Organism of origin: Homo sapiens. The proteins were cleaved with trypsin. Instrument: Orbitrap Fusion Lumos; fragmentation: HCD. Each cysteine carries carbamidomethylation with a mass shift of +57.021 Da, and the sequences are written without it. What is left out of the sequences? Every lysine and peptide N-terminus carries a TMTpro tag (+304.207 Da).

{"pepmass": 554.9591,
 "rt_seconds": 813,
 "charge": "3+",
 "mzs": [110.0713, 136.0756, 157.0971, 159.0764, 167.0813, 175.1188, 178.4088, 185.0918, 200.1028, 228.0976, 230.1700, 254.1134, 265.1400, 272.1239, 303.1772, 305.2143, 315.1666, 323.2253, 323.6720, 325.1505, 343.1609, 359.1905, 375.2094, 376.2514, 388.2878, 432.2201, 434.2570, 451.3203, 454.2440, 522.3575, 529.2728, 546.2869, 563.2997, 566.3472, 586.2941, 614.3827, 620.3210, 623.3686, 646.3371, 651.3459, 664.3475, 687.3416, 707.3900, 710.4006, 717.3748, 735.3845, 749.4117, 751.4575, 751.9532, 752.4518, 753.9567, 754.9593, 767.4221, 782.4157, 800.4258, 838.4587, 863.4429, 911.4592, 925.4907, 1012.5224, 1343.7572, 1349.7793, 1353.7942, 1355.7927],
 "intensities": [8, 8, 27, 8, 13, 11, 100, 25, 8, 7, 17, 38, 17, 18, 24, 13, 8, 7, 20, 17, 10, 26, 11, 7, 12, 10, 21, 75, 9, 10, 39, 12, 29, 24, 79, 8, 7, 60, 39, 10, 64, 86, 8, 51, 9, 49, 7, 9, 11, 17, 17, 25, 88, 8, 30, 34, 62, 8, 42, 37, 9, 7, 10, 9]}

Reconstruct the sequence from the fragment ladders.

The uncharged mass of the precursor at m/z 554.9591 (3+) is 1661.855 Da.

y ions: C-terminus first, starting mass water plus a proton (19.018):
y1 175.1188: +156.1010 = R
y? 303.1772: +128.0584 = a gap consistent with Q, or A + G
y? 432.2201: +129.0429 = E
y? 529.2728: +97.0527 = P
y? 586.2941: +57.0213 = G
y? 687.3416: +101.0475 = T
y? 800.4258: +113.0842 = L/I
From the last y ion to the intact peptide (MH+): 862.44 = an unread stretch

b series, N-terminal end first, starting from the mass of a proton (1.007):
b1 434.2570: +433.2497 = E with the terminal +304.21
b2 563.2997: +129.0427 = E
b3 664.3475: +101.0478 = T
b4 735.3845: +71.0370 = A
b5 863.4429: +128.0584 = Q

Sequence with mass gaps: EETAQLTGPE(128.0584 Da)R. L = Leu or Ile.

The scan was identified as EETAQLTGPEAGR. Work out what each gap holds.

AG weighs 128.059, for the gap of 128.0584.
The whole peptide comes to 1661.855 Da, against 1661.855 measured.

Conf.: very high
Matched peaks:
175.1188  y1
265.1400  y5++
303.1772  y3
305.2143  intact tag
432.2201  y4
434.2570  b1
529.2728  y5
563.2997  b2
586.2941  y6
646.3371  b3-H2O
664.3475  b3
687.3416  y7
707.3900  a4
717.3748  b4-H2O
735.3845  b4
782.4157  y8-H2O
800.4258  y8
863.4429  b5
911.4592  y9-NH3